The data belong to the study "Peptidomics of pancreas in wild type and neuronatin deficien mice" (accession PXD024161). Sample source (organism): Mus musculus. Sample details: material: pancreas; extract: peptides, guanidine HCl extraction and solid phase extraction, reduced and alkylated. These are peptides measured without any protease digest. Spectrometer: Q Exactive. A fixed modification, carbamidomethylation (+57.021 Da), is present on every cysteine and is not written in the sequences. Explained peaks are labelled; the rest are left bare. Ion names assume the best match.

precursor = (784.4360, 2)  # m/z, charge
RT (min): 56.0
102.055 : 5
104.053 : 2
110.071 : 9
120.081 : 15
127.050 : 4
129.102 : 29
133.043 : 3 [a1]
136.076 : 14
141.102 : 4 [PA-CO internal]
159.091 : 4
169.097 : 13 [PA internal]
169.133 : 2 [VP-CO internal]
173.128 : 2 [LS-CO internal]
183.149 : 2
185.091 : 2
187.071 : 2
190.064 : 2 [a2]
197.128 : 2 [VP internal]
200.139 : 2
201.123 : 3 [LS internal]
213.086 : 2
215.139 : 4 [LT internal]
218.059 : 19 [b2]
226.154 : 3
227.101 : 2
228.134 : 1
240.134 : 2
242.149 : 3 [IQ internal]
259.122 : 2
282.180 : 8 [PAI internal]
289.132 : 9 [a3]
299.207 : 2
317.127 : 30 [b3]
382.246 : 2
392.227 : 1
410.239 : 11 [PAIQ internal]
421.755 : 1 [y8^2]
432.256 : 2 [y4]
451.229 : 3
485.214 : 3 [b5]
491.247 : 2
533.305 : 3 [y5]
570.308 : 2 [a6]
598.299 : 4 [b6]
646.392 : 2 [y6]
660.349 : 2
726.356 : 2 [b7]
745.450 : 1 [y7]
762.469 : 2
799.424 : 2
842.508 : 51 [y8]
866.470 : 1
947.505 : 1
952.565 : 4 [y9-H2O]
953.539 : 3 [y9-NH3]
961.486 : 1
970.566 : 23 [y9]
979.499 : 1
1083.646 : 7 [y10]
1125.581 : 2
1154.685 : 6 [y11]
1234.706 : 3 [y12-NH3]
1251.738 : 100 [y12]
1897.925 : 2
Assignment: CGVPAIQPVLTGLSR 99%
Modified residues: only the fixed ones; Formula: C68H118N20O20S; Calculated mass: 1566.8552 Da; Precursor mass error: +1.4 ppm; Bond coverage: 10 of 14; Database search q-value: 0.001; Protein's organism: Mus musculus; Observed mass: 1566.857 Da; Residues whose order the peaks leave open: C1-G2, G12-R15